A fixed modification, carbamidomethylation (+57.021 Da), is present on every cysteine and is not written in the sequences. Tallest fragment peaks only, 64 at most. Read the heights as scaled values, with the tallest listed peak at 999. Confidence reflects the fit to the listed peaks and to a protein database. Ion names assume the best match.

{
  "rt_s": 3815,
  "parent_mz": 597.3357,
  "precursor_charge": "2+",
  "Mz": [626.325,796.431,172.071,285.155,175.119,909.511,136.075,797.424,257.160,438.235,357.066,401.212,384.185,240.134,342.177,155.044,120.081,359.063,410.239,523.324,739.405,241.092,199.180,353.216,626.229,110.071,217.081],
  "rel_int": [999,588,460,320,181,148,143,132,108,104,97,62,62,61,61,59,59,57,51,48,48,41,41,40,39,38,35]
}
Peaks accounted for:
175.119 y(1)
401.212 y(3)
626.325 y(6)
739.405 y(7)
796.431 y(8)
909.511 y(9)
172.071 b(2)
285.155 b(3)
384.185 y(3)-NH3
155.044 b(2)-NH3
438.235 b(5)-NH3
257.160 a(3)
Top candidate: GNLIGIPGAPER (prob. 98%)
PTMs: none
Monoisotopic mass: 1192.6564 Da
Precursor mass error: +0.4 ppm
Intensity explained: 77%
Precursor neutral mass: 1192.657 Da
Order taken from the database: G1-N2, P7-A9, P10-E11

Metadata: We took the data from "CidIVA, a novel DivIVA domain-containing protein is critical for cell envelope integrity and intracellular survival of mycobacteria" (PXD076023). The sample: organism: Mycobacterium smegmatis; material: cell lysate immunoprecipitate; treatment: anti-FLAG pull-down; time: 12 h growth. The enzyme used for digestion was trypsin. Acquisition: HCD on orbitrap.